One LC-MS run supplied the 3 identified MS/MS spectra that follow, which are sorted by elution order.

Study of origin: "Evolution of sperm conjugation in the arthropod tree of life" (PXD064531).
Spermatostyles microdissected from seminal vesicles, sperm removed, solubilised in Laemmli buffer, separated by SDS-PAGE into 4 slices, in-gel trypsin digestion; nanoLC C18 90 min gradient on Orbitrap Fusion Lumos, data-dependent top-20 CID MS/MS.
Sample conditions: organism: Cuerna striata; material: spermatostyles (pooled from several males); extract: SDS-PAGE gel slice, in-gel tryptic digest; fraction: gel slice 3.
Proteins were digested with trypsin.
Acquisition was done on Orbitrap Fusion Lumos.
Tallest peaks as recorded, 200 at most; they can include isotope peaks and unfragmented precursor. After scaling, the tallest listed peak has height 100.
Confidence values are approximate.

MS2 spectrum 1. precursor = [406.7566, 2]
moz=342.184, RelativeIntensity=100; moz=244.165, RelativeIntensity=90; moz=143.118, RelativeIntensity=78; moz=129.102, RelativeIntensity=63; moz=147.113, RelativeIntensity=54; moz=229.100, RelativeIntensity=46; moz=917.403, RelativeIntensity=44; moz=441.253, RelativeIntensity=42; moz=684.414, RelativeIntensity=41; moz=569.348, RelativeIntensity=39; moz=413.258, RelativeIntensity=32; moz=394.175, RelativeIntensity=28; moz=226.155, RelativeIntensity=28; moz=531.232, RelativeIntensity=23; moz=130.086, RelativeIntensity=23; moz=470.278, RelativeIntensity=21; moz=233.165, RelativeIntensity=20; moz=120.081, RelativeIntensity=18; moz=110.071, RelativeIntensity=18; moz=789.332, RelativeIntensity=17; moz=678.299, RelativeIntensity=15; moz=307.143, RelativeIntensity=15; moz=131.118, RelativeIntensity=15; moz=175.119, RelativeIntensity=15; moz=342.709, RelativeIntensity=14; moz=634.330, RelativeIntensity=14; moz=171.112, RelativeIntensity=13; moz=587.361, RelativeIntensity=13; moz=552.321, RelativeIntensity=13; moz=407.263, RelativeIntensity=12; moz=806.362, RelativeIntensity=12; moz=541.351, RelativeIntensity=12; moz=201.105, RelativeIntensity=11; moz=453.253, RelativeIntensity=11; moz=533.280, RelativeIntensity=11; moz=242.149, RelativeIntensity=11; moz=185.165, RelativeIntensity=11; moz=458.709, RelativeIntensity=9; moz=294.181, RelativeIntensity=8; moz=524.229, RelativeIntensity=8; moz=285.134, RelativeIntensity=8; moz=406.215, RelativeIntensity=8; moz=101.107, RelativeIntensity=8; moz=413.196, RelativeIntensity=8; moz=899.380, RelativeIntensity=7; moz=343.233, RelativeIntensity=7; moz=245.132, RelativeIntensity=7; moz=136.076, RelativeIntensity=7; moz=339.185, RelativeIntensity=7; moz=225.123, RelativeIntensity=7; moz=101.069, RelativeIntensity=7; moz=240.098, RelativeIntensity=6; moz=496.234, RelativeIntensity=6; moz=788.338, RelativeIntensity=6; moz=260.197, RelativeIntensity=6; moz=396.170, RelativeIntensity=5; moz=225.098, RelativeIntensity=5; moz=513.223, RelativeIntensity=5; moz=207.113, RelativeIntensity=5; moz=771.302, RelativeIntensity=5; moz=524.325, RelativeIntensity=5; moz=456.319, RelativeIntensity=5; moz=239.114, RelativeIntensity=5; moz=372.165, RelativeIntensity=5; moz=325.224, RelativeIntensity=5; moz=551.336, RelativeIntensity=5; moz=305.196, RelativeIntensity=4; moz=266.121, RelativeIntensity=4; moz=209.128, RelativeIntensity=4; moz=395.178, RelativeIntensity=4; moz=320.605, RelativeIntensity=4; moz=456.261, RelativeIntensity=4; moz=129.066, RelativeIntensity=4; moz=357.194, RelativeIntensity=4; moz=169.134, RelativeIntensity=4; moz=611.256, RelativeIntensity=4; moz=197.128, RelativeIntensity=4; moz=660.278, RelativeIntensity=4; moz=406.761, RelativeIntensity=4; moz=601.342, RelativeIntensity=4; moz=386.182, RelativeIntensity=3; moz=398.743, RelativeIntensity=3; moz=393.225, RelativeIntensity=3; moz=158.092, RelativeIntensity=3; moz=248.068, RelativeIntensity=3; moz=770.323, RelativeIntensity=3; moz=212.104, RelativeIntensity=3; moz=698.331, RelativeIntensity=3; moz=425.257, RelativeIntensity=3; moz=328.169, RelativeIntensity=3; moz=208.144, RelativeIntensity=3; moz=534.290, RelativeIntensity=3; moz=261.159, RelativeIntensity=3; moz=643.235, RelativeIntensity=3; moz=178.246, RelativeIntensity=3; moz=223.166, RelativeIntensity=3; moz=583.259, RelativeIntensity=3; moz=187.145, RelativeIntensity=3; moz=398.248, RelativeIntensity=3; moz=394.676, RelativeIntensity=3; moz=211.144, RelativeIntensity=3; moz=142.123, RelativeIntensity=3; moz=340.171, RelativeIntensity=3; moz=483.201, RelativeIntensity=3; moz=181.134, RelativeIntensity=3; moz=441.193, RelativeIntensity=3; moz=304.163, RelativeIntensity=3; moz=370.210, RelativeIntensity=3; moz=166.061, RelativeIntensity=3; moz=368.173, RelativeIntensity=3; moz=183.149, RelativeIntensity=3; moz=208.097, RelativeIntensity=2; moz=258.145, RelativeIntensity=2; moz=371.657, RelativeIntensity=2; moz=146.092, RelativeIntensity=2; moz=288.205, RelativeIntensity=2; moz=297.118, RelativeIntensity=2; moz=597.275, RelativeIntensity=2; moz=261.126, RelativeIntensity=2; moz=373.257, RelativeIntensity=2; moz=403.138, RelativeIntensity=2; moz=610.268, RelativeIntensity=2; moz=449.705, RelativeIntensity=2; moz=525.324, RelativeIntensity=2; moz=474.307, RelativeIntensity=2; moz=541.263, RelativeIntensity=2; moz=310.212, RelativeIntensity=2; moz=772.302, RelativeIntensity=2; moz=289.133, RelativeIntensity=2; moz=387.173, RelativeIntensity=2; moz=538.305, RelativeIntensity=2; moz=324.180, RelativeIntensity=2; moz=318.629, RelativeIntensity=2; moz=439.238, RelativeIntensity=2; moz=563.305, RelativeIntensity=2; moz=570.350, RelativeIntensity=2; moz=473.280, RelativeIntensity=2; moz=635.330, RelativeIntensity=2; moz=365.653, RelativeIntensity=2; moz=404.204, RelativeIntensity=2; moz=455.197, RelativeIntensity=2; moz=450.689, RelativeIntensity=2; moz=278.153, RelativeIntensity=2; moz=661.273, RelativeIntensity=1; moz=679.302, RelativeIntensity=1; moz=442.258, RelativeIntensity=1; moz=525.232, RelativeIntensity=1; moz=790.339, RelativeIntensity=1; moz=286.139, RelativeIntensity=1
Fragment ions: 147.113 = y1 +K | 244.165 = y2 +P | 343.233 = y3 +V | 456.319 = y4 +L | 587.361 = y5 +M | 294.181 = y5++ | 684.414 = y6 +P | 342.709 = y6++ | 226.155 = b2 +KP | 357.194 = b3 +M | 470.278 = b4 +L | 569.348 = b5 +V | 129.102 = y1-H2O | 130.086 = y1-NH3 | 325.224 = y3-H2O | 208.144 = b2-H2O | 209.128 = b2-NH3 | 339.185 = b3-H2O | 340.171 = b3-NH3 | 453.253 = b4-NH3 | 551.336 = b5-H2O | 552.321 = b5-NH3 | 101.107 = a1 | 541.351 = a5 | 398.248 = precursor-NH3++ | 310.212 = internal LVP | 342.184 = internal PML | 441.253 = internal PMLV | 538.305 = internal PMLVP | 442.258 = internal PMLV isotope | 570.350 = b5 isotope
Putative peptide: KPMLVPK (confidence 99%)
Precursor error: -0.4 ppm
Matched intensity: 44%
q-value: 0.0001
Measured neutral mass: 811.499 Da
Probably co-isolated: AVIQQFHSC(cam)K, charge 3, m/z 406.54; its peaks: 171.112 = b2 | 307.143 = y2 | 394.175 = y3 | 531.232 = y4 | 678.299 = y5 | 806.362 = y6

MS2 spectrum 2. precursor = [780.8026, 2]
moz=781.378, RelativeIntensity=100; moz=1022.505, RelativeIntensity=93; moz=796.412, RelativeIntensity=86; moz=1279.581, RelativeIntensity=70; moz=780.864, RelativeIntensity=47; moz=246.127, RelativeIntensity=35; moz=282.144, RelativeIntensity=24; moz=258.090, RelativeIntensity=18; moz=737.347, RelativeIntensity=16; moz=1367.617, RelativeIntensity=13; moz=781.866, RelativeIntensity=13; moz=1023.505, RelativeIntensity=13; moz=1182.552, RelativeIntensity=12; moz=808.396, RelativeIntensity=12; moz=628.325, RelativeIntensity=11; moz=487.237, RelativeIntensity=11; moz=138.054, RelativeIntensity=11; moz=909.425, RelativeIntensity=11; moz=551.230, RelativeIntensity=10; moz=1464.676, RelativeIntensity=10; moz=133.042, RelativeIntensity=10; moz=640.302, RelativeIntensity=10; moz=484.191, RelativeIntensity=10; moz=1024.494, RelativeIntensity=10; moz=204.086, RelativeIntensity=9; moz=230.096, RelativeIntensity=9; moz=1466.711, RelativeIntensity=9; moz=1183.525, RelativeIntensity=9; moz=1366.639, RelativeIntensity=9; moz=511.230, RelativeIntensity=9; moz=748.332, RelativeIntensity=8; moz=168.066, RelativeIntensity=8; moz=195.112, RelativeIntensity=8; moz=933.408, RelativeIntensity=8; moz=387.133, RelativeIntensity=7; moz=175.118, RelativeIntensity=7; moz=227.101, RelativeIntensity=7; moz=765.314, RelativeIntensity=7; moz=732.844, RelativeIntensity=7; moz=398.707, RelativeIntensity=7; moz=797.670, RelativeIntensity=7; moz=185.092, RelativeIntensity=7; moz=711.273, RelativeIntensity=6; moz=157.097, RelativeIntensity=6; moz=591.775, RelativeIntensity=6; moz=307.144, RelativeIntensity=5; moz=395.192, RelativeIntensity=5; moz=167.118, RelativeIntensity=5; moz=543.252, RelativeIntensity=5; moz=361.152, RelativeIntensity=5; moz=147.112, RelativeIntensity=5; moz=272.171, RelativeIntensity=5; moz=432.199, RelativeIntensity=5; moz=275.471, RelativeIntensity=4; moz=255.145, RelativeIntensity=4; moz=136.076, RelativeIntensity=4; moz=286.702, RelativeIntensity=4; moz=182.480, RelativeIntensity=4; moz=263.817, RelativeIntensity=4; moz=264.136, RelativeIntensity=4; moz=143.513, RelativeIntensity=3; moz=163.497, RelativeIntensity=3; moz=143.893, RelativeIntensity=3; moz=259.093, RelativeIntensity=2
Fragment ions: 147.112 = y1 +K | 307.144 = y2 +C(cam) | 551.230 = y4 +PM(ox) | 711.273 = y5 +C(cam) | 361.152 = b3 +C(cam)IS | 133.042 = a1 | 246.127 = a2
Putative peptide: C(cam)ISC(cam)DTLC(cam)PM(ox)C(cam)K (confidence 90%)
Precursor error: -0.3 ppm
Matched intensity: 9%
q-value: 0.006
Protein match: Uncharacterized protein (g.17160, A0A1B6FQJ2)
Measured neutral mass: 1559.591 Da

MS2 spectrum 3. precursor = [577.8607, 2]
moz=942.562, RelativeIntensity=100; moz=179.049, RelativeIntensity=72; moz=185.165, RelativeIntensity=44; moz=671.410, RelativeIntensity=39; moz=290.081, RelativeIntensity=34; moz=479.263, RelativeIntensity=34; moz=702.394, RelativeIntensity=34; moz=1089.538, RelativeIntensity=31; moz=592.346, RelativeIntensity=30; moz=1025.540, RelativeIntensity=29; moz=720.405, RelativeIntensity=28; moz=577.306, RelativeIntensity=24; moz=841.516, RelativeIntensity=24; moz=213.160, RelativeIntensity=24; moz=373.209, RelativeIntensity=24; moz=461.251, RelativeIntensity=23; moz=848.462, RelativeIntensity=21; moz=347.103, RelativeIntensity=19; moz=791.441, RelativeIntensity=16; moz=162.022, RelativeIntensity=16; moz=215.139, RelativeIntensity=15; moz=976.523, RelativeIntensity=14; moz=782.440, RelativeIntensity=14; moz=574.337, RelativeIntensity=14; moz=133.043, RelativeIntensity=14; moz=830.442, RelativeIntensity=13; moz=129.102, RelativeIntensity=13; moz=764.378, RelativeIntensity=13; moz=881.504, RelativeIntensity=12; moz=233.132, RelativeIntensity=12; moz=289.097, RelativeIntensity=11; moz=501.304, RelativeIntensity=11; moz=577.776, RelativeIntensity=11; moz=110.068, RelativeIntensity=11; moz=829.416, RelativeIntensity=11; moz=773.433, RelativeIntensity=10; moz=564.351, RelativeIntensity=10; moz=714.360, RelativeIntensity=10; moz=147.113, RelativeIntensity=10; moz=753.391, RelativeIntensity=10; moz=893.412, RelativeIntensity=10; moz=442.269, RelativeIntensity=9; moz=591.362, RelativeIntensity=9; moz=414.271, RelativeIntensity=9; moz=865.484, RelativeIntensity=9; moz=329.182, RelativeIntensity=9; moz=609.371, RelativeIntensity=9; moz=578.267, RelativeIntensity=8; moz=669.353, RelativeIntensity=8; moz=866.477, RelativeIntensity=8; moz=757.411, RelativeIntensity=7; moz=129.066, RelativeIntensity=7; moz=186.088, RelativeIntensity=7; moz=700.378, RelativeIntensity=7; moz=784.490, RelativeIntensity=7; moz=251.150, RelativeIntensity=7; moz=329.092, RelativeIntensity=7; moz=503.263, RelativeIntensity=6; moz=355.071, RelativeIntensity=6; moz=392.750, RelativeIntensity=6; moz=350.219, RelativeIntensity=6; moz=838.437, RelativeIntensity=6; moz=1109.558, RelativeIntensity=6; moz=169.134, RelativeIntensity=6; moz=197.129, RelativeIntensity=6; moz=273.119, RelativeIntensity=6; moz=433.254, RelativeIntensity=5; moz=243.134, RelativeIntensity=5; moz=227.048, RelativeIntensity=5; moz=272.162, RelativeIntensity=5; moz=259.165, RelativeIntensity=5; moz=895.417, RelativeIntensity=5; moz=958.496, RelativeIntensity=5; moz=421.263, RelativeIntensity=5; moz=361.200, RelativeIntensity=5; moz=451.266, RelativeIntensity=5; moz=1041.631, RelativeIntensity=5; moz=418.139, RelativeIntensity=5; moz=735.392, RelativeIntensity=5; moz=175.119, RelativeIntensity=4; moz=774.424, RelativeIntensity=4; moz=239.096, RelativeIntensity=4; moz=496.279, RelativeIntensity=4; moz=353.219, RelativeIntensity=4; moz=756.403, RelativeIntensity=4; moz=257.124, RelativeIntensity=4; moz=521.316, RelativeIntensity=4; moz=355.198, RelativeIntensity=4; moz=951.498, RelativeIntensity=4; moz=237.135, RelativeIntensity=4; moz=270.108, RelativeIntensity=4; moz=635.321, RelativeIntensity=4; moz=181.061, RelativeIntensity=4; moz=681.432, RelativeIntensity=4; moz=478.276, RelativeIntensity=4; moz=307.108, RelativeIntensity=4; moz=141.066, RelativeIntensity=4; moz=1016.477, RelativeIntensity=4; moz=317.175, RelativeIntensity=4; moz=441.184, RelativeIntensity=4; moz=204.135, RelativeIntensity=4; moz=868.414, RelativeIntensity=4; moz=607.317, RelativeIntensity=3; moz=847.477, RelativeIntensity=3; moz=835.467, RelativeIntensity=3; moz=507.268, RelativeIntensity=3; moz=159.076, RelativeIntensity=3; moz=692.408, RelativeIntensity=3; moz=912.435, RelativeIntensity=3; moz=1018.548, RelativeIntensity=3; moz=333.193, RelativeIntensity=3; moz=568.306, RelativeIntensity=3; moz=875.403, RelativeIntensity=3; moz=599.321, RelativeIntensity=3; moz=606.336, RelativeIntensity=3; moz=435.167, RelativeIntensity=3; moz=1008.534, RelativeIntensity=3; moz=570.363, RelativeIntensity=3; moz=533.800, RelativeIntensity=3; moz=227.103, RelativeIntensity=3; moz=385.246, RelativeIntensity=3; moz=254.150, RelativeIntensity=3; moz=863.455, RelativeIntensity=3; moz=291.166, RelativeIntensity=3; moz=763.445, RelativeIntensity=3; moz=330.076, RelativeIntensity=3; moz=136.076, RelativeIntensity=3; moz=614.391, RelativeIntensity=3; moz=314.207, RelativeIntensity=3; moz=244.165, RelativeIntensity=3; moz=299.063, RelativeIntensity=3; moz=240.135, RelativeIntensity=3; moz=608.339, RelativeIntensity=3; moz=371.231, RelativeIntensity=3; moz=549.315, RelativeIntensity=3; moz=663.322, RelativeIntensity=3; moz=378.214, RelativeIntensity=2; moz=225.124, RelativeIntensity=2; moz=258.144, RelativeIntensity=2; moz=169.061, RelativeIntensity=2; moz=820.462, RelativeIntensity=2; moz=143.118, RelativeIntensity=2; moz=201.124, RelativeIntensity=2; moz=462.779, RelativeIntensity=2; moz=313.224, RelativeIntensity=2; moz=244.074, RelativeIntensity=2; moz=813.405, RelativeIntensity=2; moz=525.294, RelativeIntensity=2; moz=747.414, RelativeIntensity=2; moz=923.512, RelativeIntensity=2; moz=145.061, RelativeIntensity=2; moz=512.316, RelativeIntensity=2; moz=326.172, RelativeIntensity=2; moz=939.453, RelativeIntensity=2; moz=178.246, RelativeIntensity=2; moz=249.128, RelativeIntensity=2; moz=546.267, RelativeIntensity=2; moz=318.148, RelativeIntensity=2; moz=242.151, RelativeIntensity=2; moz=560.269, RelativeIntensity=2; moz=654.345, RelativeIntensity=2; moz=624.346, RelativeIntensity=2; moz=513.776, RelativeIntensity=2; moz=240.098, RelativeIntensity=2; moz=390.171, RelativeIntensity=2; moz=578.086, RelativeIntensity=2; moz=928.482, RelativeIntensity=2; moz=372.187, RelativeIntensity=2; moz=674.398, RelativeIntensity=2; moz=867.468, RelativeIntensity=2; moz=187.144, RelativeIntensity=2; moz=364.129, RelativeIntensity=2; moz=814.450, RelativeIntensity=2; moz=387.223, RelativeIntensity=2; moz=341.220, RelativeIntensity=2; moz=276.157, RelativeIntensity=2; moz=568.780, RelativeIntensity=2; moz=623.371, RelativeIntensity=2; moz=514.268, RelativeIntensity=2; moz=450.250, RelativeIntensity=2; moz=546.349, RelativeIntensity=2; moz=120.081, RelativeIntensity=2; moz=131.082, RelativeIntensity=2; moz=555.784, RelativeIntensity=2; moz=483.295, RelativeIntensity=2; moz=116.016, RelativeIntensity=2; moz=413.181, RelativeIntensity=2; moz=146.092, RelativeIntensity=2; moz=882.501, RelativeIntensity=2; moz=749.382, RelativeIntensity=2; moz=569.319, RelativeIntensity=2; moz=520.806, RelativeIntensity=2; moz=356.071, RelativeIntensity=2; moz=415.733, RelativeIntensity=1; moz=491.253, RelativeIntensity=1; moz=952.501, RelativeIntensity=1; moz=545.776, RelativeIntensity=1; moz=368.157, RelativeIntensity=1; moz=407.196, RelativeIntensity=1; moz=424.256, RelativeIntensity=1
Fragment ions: 147.113 = y1 +K | 276.157 = y2 +E | 373.209 = y3 +P | 501.304 = y4 +K | 614.391 = y5 +I | 671.410 = y6 +G | 784.490 = y7 +I | 392.750 = y7++ | 841.516 = y8 +G | 421.263 = y8++ | 942.562 = y9 +T | 1041.631 = y10 +V | 521.316 = y10++ | 213.160 = b2 +LV | 314.207 = b3 +T | 371.231 = b4 +G | 129.102 = y1-H2O | 258.144 = y2-H2O | 355.198 = y3-H2O | 483.295 = y4-H2O | 462.779 = y9-H2O++ | 512.316 = y10-H2O++ | 353.219 = b4-H2O | 185.165 = a2 | 254.150 = internal TGI-H2O | 272.162 = internal TGI | 329.182 = internal TGIG | 341.220 = internal GIGI
Putative peptide: LVTGIGIKPEK (confidence 99%)
Precursor error: -0.2 ppm
Matched intensity: 25%
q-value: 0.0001
Protein match: Uncharacterized protein (g.33660, A0A1B6GWR2)
Measured neutral mass: 1153.707 Da